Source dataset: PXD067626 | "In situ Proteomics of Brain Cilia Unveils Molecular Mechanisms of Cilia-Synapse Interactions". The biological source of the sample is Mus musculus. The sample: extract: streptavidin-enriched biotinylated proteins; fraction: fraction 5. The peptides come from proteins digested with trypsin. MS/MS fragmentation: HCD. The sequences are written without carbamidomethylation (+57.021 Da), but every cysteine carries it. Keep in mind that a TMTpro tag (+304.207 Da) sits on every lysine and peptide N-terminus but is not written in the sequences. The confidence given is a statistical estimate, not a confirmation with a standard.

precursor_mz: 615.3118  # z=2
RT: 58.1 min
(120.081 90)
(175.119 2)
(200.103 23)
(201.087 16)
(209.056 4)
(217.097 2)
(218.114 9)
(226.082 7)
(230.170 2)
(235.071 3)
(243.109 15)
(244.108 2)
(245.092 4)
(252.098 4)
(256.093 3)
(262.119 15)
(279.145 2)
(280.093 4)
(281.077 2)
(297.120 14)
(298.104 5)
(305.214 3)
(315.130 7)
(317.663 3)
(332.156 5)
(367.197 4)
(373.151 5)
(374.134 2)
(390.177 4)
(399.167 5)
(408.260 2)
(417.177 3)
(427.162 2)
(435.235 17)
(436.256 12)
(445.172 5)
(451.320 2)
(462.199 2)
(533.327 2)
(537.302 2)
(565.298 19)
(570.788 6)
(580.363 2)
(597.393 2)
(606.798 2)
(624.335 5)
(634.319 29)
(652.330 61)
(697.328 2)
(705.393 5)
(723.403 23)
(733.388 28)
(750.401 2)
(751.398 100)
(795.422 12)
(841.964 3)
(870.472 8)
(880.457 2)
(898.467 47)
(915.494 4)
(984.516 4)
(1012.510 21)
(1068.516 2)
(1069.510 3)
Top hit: MESVFNQA - confident
Mods: only the fixed ones | Monoisotopic mass: 1228.6083 Da | Error: +0.6 ppm | Share of listed intensity explained: 78% | Bond coverage: 6 of 7 | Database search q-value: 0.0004 | Source protein: Cytoplasmic FMR1-interacting protein 2 (Cyfip2, Q5SQX6) | Residues: 467-474
Peak labels: 120.081: immonium F, 200.103: y2-H2O+, 201.087: y2-NH3+, 218.114: y2+, 243.109: int NQ, 262.119: int FN, 305.214: intact tag, 315.130: y3-NH3+, 332.156: y3+, 390.177: int FNQ, 408.260: a1+, 436.256: b1+, 462.199: y4-NH3+, 537.302: a2+, 565.298: b2+, 606.798: prec-NH3++, 624.335: a3+, 634.319: b3-H2O+, 652.330: b3+, 723.403: a4+, 733.388: b4-H2O+, 751.398: b4+, 870.472: a5+, 880.457: b5-H2O+, 898.467: b5+, 984.516: a6+, 1012.510: b6+